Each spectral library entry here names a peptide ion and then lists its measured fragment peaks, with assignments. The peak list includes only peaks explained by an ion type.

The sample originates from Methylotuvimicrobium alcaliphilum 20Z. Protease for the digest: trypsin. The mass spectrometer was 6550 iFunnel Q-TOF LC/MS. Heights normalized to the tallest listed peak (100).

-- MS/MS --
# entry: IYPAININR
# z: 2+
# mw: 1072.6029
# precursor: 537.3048
peak_mz;RelativeIntensity;annotation
70.064;13;immonium P
86.096;50;immonium L/I
136.075;14;immonium Y
175.119;4;y1
249.159;45;a2
277.153;36;b2
396.220;3;int PAIN
399.236;100;y7²⁺
480.758;8;y8²⁺
516.288;9;y4
528.304;5;precursor-H2O²⁺
629.374;4;y5
700.405;5;y6
797.461;31;y7
Match confidence: 99%

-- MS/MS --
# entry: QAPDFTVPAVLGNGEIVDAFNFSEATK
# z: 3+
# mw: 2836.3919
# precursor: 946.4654
peak_mz;RelativeIntensity;annotation
70.065;14;immonium P
72.080;20;immonium V
86.096;87;immonium L/I
147.113;30;y1
201.123;14;int TV
248.163;14;y2
319.196;17;y3
360.155;20;int PDF
438.267;19;int PAVLG
448.235;14;y4
535.273;34;y5
542.232;19;b5-NH3
560.268;19;int PDFTV
614.793;16;y11²⁺
660.298;17;b6
682.341;25;y6
741.356;70;b7-H2O
759.365;100;b7
796.383;22;y7
943.442;25;y8
1014.484;22;y9
1026.523;34;b10
1031.510;16;y20-NH3²⁺
1040.021;31;y20²⁺
1129.516;34;y10
1139.599;18;b11
1196.623;21;b12
1228.583;47;y11
Match confidence: 98%

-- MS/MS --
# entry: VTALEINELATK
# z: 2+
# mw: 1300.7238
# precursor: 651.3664
peak_mz;RelativeIntensity;annotation
72.080;100;immonium V
86.097;51;immonium L/I
129.102;10;y1-H2O
183.112;22;b2-H2O
248.162;12;y2
254.149;40;b3-H2O
272.158;19;b3
296.162;8;int ALE-H2O
314.169;28;int ALE
319.196;29;y3
356.215;8;int LEI
357.247;19;a4
385.243;21;b4
427.252;26;int ALEI
514.287;17;b5
601.833;28;y11²⁺
627.372;9;b6
642.351;16;precursor-H2O²⁺
675.366;25;y6
788.446;53;y7
917.492;52;y8
1030.573;17;y9
1101.614;37;y10
Match confidence: 99%